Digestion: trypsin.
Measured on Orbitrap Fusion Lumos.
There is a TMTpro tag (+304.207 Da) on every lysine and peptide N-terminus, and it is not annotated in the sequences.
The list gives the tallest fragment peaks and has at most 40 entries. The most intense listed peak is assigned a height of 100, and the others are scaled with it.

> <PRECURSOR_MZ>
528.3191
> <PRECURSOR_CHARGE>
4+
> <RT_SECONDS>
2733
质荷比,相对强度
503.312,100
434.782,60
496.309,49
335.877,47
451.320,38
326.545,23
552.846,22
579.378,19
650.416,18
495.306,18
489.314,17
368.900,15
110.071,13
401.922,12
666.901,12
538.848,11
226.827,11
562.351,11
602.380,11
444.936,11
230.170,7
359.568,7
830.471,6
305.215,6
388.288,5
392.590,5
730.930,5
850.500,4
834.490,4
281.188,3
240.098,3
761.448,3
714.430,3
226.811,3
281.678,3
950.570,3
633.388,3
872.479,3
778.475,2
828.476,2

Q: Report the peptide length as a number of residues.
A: It contains 10 residues.

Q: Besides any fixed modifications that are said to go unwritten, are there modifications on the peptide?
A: The answer is no.

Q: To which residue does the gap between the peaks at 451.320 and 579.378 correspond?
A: Gap of 128.058 observed, consistent with residue mass 128.059 for glutamine (Q).

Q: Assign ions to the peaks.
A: {"451.32": "y1", "579.38": "y2", "650.42": "y3", "778.48": "y4", "434.78": "b2++", "503.31": "b3++", "335.88": "b3+++", "552.85": "b4++", "368.90": "b4+++", "602.38": "b5++", "401.92": "b5+++", "666.90": "b6++", "444.94": "b6+++", "730.93": "b7++", "830.47": "b9++", "562.35": "y2-NH3", "281.68": "y2-NH3++", "633.39": "y3-NH3", "761.45": "y4-NH3", "110.07": "imm. H", "305.22": "intact tag"}

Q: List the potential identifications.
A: MKHVVEQAQK - secure, 99%

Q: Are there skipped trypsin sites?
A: 1, located after K2.

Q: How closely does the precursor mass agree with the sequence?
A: With a calculated m/z of 528.3210, the error comes to -3.7 ppm.

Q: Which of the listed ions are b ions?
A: b2, b3, b4, b5, b6, b7 and b9.